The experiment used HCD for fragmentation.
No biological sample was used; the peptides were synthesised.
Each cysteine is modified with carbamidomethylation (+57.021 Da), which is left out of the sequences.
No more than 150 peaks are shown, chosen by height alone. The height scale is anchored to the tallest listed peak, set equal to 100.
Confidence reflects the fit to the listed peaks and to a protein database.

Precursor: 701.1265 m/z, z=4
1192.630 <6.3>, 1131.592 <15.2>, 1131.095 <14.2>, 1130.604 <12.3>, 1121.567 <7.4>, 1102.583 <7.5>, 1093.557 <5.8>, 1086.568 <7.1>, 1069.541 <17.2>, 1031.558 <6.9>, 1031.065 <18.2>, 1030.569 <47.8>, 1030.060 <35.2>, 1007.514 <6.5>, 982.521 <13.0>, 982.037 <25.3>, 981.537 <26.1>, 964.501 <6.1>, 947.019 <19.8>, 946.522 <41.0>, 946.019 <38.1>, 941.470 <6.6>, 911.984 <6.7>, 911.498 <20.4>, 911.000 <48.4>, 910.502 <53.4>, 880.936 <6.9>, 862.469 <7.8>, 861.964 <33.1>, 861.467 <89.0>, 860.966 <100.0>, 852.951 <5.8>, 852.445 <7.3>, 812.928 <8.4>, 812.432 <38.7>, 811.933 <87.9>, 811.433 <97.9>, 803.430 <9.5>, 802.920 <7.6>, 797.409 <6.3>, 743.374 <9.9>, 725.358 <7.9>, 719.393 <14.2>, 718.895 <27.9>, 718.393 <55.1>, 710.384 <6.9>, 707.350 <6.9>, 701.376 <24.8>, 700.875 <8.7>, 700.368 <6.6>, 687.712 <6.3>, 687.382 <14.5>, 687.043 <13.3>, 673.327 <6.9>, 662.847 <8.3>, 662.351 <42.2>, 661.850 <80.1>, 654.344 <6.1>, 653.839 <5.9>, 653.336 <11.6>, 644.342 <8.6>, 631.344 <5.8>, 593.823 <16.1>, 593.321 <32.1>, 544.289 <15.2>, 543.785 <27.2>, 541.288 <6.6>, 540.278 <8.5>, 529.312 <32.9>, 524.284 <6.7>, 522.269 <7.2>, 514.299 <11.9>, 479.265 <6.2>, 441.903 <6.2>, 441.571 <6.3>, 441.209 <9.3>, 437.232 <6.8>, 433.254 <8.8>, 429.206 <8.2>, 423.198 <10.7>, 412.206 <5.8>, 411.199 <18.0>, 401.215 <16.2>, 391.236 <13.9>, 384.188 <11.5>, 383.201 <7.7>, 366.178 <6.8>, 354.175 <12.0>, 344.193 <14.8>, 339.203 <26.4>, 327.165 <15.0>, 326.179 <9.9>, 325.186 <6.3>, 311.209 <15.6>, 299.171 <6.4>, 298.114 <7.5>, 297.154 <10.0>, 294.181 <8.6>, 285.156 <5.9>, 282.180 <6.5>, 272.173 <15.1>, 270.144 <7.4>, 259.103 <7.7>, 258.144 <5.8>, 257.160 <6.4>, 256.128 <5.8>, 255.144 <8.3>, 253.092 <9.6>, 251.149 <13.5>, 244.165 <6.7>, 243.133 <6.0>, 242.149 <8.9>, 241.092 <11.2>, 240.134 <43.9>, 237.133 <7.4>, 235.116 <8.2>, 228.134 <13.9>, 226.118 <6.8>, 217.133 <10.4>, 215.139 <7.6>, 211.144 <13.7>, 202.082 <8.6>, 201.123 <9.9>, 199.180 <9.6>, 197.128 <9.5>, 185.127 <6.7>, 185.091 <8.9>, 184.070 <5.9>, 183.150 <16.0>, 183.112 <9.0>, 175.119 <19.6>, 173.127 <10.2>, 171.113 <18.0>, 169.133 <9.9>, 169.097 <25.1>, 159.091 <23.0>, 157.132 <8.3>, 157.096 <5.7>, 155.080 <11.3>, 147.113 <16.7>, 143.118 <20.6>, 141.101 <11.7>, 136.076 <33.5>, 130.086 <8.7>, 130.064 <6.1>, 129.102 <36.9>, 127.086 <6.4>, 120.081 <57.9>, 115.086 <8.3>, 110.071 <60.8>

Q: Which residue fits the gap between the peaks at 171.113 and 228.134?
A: Gap 57.021: glycine (G), residue mass 57.021.

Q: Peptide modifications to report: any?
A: No, none to report.

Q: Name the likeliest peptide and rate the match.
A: LGGGSGLGGSPAAVVWLHVGATGRDAVSPR
How sure: 99%

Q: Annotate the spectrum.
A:
ion	m/z
immonium H	110.071
internal-VG-CO	129.102
internal-PA-CO	141.101
a2	143.118
internal-VG	157.096
immonium W	159.091
internal-PA	169.097
b2	171.113
y1	175.119
internal-GGS-H2O	184.070
internal-SP	185.091
internal-GGS	202.082
b3	228.134
internal-HV	237.133
internal-PAA	240.134
internal-AAV	242.149
internal-LH	251.149
y2-NH3	255.144
internal-SPA	256.128
a4	257.160
internal-SGL	258.144
internal-GGGS	259.103
y2	272.173
b4	285.156
internal-SPAA	327.165
internal-PAAV	339.203
b5-H2O	354.175
a6	401.215
b6-H2O	411.199
b6-H2O isotope	412.206
b6	429.206
internal-WLH	437.232
y13^3	441.571
y13^3 isotope	441.903
y14^3	479.265
b7-H2O	524.284
y5	529.312
y11^2	543.785
y11^2 isotope	544.289
y12^2	593.321
y12^2 isotope	593.823
y6	644.342
y13-NH3^2	653.336
y13-NH3^2 isotope	653.839
y13-NH3^2 2nd isotope	654.344
y13^2	661.850
y13^2 isotope	662.351
y13^2 2nd isotope	662.847
y20^3	687.043
y20^3 isotope	687.382
y20^3 2nd isotope	687.712
y14^2	718.393
y14^2 isotope	718.895
y14^2 2nd isotope	719.393
b10-H2O	725.358
b10	743.374
y15-NH3^2	802.920
y15^2	811.433
y15^2 isotope	811.933
y15^2 2nd isotope	812.432
y15^2 3rd isotope	812.928
y16-NH3^2	852.445
y16-NH3^2 isotope	852.951
y16^2	860.966
y16^2 isotope	861.467
y16^2 2nd isotope	861.964
y16^2 3rd isotope	862.469
y17^2	910.502
y17^2 isotope	911.000
y17^2 2nd isotope	911.498
y9-NH3	941.470
y18^2	946.019
y18^2 isotope	946.522
y18^2 2nd isotope	947.019
y19^2	981.537
y19^2 isotope	982.037
y20^2	1030.060
y20^2 isotope	1030.569
y20^2 2nd isotope	1031.065
y20^2 3rd isotope	1031.558
y11-NH3	1069.541
y11	1086.568
y23^2	1130.604

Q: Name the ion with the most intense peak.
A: Ion y16^2 is the peak at m/z 860.966: the last 16 residues (VWLHVGATGRDAVSPR), charge 2+.

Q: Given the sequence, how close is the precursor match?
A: Against the calculated m/z of 701.1256, the error is +1.3 ppm.

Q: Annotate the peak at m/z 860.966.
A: m/z 860.966, ion y16^2, the last 16 residues (VWLHVGATGRDAVSPR), charge 2+.

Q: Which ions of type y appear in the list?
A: y1, y2, y5, y6, y11, y12, y13, y14, y15, y16, y17, y18, y19, y20 and y23.